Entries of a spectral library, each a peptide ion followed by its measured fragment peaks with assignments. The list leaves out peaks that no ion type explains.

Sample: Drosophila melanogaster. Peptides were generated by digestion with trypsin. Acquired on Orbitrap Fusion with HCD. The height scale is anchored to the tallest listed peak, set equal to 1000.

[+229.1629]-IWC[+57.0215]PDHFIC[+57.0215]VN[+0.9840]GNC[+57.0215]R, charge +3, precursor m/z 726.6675
- 110.071 (1000) = imm. H;
- 901.444 (377) = b5;
- 506.213 (363) = y4;
- 230.169 (246) = cleaved tag;
- 519.755 (203) = b6++;
- 689.365 (199) = b3;
- 120.081 (180) = imm. F;
- 621.240 (137) = y5;
- 993.421 (122) = y8;
- 343.255 (114) = b1;
- 315.258 (113) = a1;
- 529.336 (89) = b2;
- 133.043 (83) = imm. C(cam);
- 720.308 (81) = y6;
- 880.340 (79) = y7;
- 159.092 (72) = imm. W;
- 175.119 (71) = y1;
- 335.149 (63) = y2;
- 661.370 (62) = a3;
- 1140.489 (48) = y9;
- 432.165 (45) = y3-NH3;
- 213.086 (39) = internal-PD;
- 112.087 (37) = imm. R-NH3;
- 489.187 (34) = y4-NH3;
- 373.117 (29) = internal-C[+57.0215]PD;
- 318.123 (29) = y2-NH3;
- 604.214 (26) = y5-NH3;
- 593.288 (26) = b7++;
- 863.316 (23) = y7-NH3;
- 976.399 (21) = y8-NH3;
- 158.092 (19) = y1-NH3
Confidence: 99%

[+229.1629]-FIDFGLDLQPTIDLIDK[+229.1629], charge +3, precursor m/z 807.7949
- 1037.549 (1000) = b7;
- 376.275 (791) = y1;
- 809.439 (694) = b5;
- 491.302 (592) = y2;
- 605.349 (575) = b3;
- 604.387 (540) = y3;
- 230.170 (507) = cleaved tag;
- 832.497 (378) = y5;
- 377.237 (251) = b1;
- 752.415 (249) = b4;
- 1143.682 (248) = y8;
- 181.097 (247) = internal-PT-H2O;
- 201.123 (247) = internal-ID-CO;
- 427.218 (245) = internal-PTID;
- 717.469 (236) = y4;
- 171.113 (208) = internal-GL;
- 120.081 (198) = imm. F;
- 199.107 (175) = internal-PT;
- 490.322 (160) = b2;
- 1150.633 (151) = b8;
- 286.140 (121) = internal-GLD;
- 1046.631 (117) = y7;
- 229.118 (116) = internal-ID;
- 923.526 (110) = b6 13C;
- 945.583 (110) = y6;
- 1278.694 (100) = b9;
- 330.165 (99) = internal-TID;
- 143.118 (95) = internal-GL-CO;
- 922.525 (95) = b6;
- 1125.677 (67) = y8-H2O
Confidence: 99%

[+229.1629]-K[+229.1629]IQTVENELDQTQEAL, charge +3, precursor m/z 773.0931
- 700.911 (1000) = b8++;
- 815.467 (770) = b10++ 13C;
- 636.890 (551) = b7++ 13C;
- 636.389 (490) = b7++;
- 814.967 (403) = b10++;
- 230.169 (397) = cleaved tag;
- 579.869 (333) = b6++ 13C;
- 579.367 (301) = b6++;
- 465.312 (236) = b4++;
- 514.847 (217) = b5++;
- 132.102 (169) = y1;
- 414.788 (148) = b3++;
- 692.399 (144) = b8-NH3++;
- 757.453 (112) = b9++;
- 806.458 (97) = b10-NH3++;
- 203.139 (76) = y2;
- 1157.730 (71) = b6;
- 587.429 (71) = b1;
- 929.619 (69) = b4;
- 921.012 (60) = b12-NH3++;
- 828.571 (57) = b3;
- 359.156 (50) = internal-TQE;
- 1028.682 (49) = b5;
- 878.997 (47) = b11++;
- 700.510 (46) = b2;
- 786.356 (43) = y7-H2O;
- 1400.813 (41) = b8
Confidence: 99%

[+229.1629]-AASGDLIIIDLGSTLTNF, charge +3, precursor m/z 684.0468
- 631.325 (1000) = b5;
- 744.408 (948) = b6;
- 857.493 (588) = b7;
- 120.081 (299) = imm. F;
- 229.118 (129) = internal-DL;
- 970.575 (116) = b8;
- 342.202 (112) = internal-DLI;
- 166.086 (90) = y1;
- 199.180 (90) = internal-LI-CO;
- 216.098 (86) = internal-TN;
- 230.170 (76) = cleaved tag;
- 286.139 (68) = internal-GDL;
- 227.175 (61) = internal-LI;
- 301.207 (58) = b1;
- 829.496 (57) = a7;
- 459.277 (55) = b3;
- 201.123 (54) = internal-DL-CO;
- 263.103 (54) = y2-NH3;
- 716.414 (52) = a6;
- 215.139 (49) = internal-TL;
- 280.129 (48) = y2;
- 187.144 (42) = internal-TL-CO;
- 516.298 (33) = b4;
- 171.076 (33) = internal-ST-H2O;
- 372.245 (33) = b2;
- 197.128 (31) = internal-TL-H2O;
- 1199.690 (30) = b10 13C;
- 364.151 (29) = y3-NH3;
- 240.134 (25) = internal-LGS-H2O;
- 189.087 (23) = internal-ST;
- 1198.685 (22) = b10;
- 171.113 (21) = internal-LG;
- 1083.659 (19) = b9;
- 316.186 (19) = internal-TLT;
- 258.145 (18) = internal-LGS;
- 613.320 (18) = b5-H2O;
- 145.061 (17) = internal-SG;
- 399.223 (16) = internal-GDLI;
- 403.218 (16) = internal-STLT;
- 381.177 (15) = y3;
- 262.119 (14) = y2-H2O;
- 455.287 (13) = internal-DLII;
- 198.087 (13) = internal-TN-H2O;
- 329.181 (13) = internal-LTN
Confidence: 99%